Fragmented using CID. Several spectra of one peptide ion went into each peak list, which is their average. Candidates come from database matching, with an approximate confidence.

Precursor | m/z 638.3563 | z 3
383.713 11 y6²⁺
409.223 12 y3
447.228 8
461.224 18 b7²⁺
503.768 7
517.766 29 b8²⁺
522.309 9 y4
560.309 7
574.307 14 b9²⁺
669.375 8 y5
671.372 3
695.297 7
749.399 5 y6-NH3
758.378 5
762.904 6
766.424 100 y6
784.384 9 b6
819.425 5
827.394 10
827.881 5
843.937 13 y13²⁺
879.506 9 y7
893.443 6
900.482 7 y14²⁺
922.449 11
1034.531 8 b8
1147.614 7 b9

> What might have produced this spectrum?
ILYHQEHLIPFIPHR
ID confidence: 0.99
Close rivals: n/a